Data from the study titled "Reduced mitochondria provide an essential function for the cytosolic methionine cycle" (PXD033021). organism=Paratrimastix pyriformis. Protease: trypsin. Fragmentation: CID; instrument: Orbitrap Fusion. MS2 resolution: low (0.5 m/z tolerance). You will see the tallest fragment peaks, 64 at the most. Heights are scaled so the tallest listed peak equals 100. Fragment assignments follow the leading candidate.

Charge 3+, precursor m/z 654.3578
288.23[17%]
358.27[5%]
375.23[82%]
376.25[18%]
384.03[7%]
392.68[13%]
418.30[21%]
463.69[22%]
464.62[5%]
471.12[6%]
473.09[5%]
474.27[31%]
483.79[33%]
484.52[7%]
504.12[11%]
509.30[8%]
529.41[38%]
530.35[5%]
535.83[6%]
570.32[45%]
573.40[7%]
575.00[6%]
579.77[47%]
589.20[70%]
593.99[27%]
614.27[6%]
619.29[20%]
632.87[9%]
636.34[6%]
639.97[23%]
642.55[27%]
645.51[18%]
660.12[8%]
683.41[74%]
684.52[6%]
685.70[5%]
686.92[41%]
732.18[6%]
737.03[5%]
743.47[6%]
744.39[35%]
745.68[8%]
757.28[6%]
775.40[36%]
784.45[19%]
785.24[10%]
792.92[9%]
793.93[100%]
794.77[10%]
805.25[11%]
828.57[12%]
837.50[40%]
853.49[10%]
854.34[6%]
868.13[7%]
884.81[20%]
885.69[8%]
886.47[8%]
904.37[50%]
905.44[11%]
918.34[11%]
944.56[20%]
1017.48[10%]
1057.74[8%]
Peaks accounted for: y2 +IR = 288.23; y3 +S = 375.23; y4 +V = 474.27; y7 +DAD = 775.40; y8 +E = 904.37; y9 +L = 1017.48; y9 2+ = 509.30; y11 2+ +TC[Carbamidomethyl] = 639.97; b1 +[TMT6plex]-Q = 358.27; b2 +L = 471.12; b3 +V = 570.32; b4 +I = 683.41; b5 +T = 784.45; b5 2+ = 392.68; b6 +C[Carbamidomethyl] = 944.56; b7 2+ +L = 529.41; b8 2+ +E = 593.99; b10 2+ +DA = 686.92; b11 2+ +D = 744.39; b12 2+ +V = 793.93; b13 2+ +S = 837.50; y7-H2O = 757.28; b13-H2O 2+ = 828.57; y5 or y10 2+ = 589.20; y3 isotope = 376.25; b4 isotope = 684.52; y8 isotope = 905.44
Putative IDs:
* [TMT6plex]-QLVITC[Carbamidomethyl]LEDADVSIR	0.99
Mods: a TMT 6/10/11-plex tag on the N-terminus and carbamidomethylation on C6
Matched intensity: 67%
Cleavages seen: 12 of 14
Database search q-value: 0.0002
Protein: AP-3 complex subunit delta (PAPYR_1973, A0ABQ9YMM5)
Protein's organism: Paratrimastix pyriformis
Residues the ladder does not order: D9-A10, I14-R15